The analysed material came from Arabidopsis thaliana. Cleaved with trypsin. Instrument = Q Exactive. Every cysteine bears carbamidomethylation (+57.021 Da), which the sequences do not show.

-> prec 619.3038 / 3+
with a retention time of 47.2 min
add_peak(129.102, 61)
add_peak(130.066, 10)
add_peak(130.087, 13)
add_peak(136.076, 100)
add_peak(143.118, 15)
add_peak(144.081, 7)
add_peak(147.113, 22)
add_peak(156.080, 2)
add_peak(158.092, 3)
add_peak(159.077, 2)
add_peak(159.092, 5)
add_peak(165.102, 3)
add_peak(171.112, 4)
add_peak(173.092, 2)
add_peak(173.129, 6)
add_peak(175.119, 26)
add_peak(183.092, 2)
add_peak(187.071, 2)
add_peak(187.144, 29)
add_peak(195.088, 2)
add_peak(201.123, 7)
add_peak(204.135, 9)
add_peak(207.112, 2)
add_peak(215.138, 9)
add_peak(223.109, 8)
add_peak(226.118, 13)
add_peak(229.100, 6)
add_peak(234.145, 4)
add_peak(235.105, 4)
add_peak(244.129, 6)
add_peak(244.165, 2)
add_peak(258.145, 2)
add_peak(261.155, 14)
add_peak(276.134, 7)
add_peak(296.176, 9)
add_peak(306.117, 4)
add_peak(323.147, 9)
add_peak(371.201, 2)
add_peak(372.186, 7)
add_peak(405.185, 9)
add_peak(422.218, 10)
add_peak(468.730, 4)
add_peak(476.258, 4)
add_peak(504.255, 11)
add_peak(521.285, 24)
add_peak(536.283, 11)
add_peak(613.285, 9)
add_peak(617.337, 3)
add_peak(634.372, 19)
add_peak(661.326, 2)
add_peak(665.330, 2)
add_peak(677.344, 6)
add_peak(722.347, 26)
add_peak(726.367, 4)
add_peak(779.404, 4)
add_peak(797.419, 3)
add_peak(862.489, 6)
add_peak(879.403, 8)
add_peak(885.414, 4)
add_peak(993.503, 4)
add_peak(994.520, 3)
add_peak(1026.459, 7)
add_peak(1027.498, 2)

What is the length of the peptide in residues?
16 residues in total.

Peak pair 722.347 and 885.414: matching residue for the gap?
It works out to 163.067, which fits tyrosine (Y) (residue mass 163.063).

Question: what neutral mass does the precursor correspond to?
1854.890 Da, where the mass equals 3 times (m/z − 1.00728).

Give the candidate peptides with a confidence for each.
QGHVVIYSSYGEFQNK [99%]

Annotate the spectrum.
136.076 immonium Y | 129.102 y1-H2O | 722.347 y6 | 521.285 b5 | 147.113 y1 | 634.372 b6 | 261.155 y2 | 130.087 y1-NH3 | 536.283 y4 | 504.255 b5-NH3 | 422.218 b4 | 405.185 b4-NH3 | 323.147 b3 | 276.134 internal FQ | 372.186 y3-NH3 | 244.129 y2-NH3 | 885.414 y7 | 306.117 b3-NH3 | 617.337 b6-NH3 | 158.092 a2 | 797.419 b7 | 195.088 internal GH | 187.071 internal GE | 371.201 y3-H2O | 665.330 y5 | 159.077 internal GE-CO

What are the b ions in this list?
b3, b4, b5, b6 and b7.

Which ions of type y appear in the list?
y1, y2, y4, y5, y6 and y7.

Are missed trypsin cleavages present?
Count: 0.